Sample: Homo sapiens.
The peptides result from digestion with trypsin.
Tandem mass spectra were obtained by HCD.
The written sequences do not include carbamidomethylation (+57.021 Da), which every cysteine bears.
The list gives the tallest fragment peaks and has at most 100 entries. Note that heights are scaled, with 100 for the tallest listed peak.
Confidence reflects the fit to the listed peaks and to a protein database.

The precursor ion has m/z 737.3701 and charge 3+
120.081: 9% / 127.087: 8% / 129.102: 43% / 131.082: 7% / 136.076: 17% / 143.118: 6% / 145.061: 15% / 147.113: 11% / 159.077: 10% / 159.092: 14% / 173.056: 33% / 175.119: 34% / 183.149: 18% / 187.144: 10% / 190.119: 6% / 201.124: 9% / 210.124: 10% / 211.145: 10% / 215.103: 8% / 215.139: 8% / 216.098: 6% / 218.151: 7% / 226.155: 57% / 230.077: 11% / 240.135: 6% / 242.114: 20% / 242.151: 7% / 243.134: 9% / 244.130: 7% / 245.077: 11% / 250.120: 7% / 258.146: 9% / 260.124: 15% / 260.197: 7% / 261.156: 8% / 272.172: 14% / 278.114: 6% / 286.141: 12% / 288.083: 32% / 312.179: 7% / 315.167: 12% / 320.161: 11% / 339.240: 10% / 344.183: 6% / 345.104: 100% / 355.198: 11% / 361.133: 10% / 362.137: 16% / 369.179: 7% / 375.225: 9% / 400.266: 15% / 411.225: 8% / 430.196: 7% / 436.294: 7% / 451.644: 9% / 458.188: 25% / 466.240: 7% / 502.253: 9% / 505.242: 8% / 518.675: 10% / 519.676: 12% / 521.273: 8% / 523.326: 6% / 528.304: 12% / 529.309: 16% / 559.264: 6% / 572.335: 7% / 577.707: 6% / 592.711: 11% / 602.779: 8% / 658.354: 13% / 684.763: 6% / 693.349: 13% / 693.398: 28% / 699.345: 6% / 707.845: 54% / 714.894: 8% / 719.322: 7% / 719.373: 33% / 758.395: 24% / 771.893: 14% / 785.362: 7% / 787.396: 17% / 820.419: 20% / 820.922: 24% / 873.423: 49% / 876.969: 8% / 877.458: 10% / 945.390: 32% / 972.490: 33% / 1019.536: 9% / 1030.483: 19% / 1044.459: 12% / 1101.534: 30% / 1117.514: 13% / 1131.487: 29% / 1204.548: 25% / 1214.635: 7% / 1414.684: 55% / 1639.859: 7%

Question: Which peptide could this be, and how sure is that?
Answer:
- [Carbamyl]-EDGLLPKPLSSGGEEEEKPR - 99%

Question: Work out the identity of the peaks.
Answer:
145.061	a1
173.056	b1
175.119	y1
272.172	y2
286.141	internal-DGL
288.083	b2
339.240	internal-LPK
345.104	b3
355.198	internal-EKP
400.266	y3
430.196	a4
436.294	internal-LPKP
458.188	b4
523.326	internal-PKPLS
529.309	y4
559.264	y10++
602.779	y11++
658.354	y5
707.845	y13++
771.893	y14++
787.396	y6
820.419	y15++
820.922	y15++ iso1
876.969	y16++
1019.536	y19++
1030.483	y9
1117.514	y10
1204.548	y11
1414.684	y13

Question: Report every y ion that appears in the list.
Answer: y1, y2, y3, y4, y5, y6, y9, y10, y11, y13, y14, y15, y16 and y19.

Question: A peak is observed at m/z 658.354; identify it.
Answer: The m/z 658.354 peak is y5, meaning the last 5 residues (EEKPR), charge 1+.